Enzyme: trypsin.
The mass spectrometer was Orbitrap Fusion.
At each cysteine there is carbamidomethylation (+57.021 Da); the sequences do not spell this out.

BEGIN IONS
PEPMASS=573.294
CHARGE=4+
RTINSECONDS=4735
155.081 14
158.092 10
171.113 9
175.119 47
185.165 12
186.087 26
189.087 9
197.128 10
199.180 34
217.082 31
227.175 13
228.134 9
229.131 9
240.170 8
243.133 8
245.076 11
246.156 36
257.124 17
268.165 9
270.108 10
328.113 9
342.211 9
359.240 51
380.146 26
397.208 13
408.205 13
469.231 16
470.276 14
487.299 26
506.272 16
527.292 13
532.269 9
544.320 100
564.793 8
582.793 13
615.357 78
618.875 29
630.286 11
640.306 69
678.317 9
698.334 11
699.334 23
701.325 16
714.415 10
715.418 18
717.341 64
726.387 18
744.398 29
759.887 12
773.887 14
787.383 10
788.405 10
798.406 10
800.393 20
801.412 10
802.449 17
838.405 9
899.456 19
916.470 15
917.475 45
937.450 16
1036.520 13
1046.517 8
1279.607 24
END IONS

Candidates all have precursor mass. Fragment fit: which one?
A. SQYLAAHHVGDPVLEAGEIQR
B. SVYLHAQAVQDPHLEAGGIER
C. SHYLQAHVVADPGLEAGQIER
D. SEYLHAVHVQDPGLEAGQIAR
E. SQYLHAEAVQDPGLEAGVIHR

Best fit: D

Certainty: 0.99
Labelled peaks: int. PG 155.08, y1-NH3 158.09, int. AV 171.11, y1 175.12, int. GQ 186.09, a2 189.09, b2 217.08, int. VQ 228.13, y2-NH3 229.13, int. LE 243.13, y2 246.16, int. AGQ 257.12, int. PGL 268.17, int. DPG 270.11, y3-NH3 342.21, y3 359.24, b3 380.15, int. PGLE 397.21, b8 2+ 469.23, y4-NH3 470.28, y4 487.30, y5-NH3 527.29, y5 544.32, b10 2+ 582.79, y6 615.36, b5 630.29, b11 2+ 640.31, b6 701.33, b13 2+ 717.34, y7-H2O 726.39, y7 744.40, b14 2+ 773.89, b7 800.39, b15 2+ 838.41, b8 937.45, b9 1036.52, b11 1279.61